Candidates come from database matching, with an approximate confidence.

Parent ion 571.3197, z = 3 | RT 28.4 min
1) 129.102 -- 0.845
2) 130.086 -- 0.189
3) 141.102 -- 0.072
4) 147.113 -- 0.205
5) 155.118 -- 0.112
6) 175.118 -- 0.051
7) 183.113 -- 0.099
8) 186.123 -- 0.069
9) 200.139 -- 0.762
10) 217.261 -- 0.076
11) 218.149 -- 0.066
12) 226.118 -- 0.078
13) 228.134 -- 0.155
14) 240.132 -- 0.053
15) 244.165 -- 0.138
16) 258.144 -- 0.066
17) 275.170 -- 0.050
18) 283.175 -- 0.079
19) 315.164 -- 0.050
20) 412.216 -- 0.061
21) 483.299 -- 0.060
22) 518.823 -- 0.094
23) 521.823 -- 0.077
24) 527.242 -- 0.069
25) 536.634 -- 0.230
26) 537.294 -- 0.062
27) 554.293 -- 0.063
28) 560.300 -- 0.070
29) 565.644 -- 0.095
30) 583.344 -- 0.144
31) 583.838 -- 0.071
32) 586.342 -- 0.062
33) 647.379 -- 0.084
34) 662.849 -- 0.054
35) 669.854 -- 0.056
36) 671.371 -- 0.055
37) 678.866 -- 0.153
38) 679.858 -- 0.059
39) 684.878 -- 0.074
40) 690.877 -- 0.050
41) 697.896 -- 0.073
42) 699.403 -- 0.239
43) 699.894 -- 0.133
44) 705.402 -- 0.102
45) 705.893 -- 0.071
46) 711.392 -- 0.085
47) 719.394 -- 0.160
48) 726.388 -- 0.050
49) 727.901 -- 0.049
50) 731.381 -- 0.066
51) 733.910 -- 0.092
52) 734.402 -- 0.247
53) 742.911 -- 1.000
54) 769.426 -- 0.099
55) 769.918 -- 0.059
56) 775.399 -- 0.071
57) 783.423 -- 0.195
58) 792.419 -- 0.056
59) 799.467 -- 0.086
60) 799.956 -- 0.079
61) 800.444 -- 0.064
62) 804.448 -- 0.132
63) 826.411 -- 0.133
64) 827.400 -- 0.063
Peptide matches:
#1 NISPEERRQTLLQK, 99%
Chemical formula: C72H126N24O24; Explained intensity: 58%; Backbone bonds with an ion: 10 of 13; Protein: Gem (Nuclear organelle) associated protein 4 (Gemin4, Q6P6L6); Protein positions: 1041-1054; Organism: Mus musculus; Observed mass: 1710.937 Da
Matched peaks: 129.102 (y1-H2O), 130.086 (y1-NH3), 147.113 (y1), 200.139 (a2), 228.134 (b2), 258.144 (y2-NH3), 275.170 (y2), 315.164 (b3), 412.216 (b4), 521.823 (y8^2+), 565.644 (precursor-NH3^3+), 586.342 (y9^2+), 662.849 (b11^2+), 690.877 (y11-NH3^2+), 699.403 (y11^2+), 719.394 (b12^2+), 733.910 (y12-H2O^2+), 734.402 (y12-NH3^2+), 742.911 (y12^2+), 783.423 (b13^2+), 799.467 (y13^2+), 826.411 (b7)

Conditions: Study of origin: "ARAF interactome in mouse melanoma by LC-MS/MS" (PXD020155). Source species: Mus musculus. Conditions of this sample: strain: NRAS-mutated mouse melanoma cells; material: cultured melanoma cells; medium: HAM F-12 with 10% fetal bovine serum; extract: anti-ARAF immunoprecipitation, on-bead tryptic digest. The proteins underwent trypsin digestion. Spectra were recorded on Q Exactive HF-X using HCD fragmentation.